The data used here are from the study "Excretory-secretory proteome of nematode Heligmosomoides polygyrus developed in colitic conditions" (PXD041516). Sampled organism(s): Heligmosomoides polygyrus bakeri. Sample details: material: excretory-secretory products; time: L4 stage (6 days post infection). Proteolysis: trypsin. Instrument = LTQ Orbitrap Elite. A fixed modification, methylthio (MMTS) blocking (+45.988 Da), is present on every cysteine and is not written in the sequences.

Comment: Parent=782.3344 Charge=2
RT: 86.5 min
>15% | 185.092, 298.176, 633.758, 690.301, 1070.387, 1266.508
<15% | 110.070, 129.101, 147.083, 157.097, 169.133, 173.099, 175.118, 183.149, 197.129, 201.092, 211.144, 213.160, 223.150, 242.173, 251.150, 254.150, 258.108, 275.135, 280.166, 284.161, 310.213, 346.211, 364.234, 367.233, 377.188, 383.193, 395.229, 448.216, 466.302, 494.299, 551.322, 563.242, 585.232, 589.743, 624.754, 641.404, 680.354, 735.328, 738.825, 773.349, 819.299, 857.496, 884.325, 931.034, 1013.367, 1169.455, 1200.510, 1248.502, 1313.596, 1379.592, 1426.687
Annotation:
a2+	157.097
internal PV-CO	169.133
y1+	175.118
internal PL-CO	183.149
b2+	185.092
internal PV	197.129
internal PL	211.144
internal PVG	254.150
internal ADA	258.108
b3-H2O+	280.166
b3+	298.176
internal LPV	310.213
a4+	367.233
internal PVGE	383.193
b4+	395.229
y4+	448.216
a5+	466.302
b5+	494.299
b6+	551.322
y5+	563.242
y11++	585.232
y12-H2O++	624.754
y12++	633.758
y13++	690.301
y7+	735.328
y14++	738.825
y8+	884.325
y9+	1013.367
y10+	1070.387
y11+	1169.455
y12-H2O+	1248.502
y12+	1266.508
y13+	1379.592
Putative peptide: SPLPVGECTADASDR
Assignment confidence: 90%
Precursor error: -10.4 ppm; Neutral mass: 1562.654 Da; Peptide ends: one end was not made by the enzyme